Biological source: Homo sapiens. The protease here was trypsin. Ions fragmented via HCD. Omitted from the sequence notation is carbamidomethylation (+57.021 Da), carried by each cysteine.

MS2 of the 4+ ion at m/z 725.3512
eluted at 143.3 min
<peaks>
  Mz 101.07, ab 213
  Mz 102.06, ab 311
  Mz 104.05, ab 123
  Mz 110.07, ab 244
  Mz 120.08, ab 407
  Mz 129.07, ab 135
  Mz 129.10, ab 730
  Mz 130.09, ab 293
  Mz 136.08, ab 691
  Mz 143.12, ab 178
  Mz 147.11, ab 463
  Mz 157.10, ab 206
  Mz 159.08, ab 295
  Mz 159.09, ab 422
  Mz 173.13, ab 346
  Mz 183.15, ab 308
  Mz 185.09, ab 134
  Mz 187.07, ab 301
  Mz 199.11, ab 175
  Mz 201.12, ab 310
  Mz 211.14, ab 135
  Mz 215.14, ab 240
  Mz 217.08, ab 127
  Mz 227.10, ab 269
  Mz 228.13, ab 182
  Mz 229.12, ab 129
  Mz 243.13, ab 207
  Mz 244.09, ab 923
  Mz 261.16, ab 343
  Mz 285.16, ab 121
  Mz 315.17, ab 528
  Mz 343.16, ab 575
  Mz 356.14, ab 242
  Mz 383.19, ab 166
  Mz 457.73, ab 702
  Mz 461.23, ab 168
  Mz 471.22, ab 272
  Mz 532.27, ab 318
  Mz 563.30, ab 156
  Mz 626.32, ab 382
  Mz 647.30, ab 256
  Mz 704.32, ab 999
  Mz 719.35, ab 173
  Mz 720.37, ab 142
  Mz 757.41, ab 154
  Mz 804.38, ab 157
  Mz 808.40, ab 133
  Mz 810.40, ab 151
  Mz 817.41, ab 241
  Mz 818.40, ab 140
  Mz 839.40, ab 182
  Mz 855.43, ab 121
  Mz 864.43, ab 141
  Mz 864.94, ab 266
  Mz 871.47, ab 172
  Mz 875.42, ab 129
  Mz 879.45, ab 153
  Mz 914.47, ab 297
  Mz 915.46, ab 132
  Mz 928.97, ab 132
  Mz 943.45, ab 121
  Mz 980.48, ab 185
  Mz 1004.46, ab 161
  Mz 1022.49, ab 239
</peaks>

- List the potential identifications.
  DAGVQPEEISYINAHATSTPLGDAAENK
Confidence: 99%

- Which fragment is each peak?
  704.32: y7+ | 244.09: b3+ | 129.10: y1-H2O+ | 457.73: y9++ | 136.08: imm. Y | 343.16: b4+ | 315.17: a4+ | 147.11: y1+ | 173.13: int(IS-CO) | 261.16: y2+ | 532.27: y5+ | 102.06: imm. E | 201.12: int(IS) | 183.15: int(PL-CO) | 187.07: b2+ | 914.47: y9+ | 159.08: a2+ | 130.09: y1-NH3+ | 471.22: b5+ | 227.10: int(PE) | 647.30: y6+ | 110.07: imm. H | 356.14: int(PEE) | 817.41: y8+ | 215.14: int(EI-CO) | 101.07: imm. Q | 243.13: int(EI) | 157.10: int(GV) | 980.48: y19++ | 228.13: int(VQ) | 839.40: b16-H2O++ | 199.11: int(TP) | 461.23: y4+ | 383.19: int(PLGD) | 129.07: int(AG) | 211.14: int(PL) | 855.43: y17++ | 285.16: int(GVQ)

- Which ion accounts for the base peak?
  Ion y7+ is the peak at m/z 704.32: the last 7 residues (GDAAENK), charge 1+.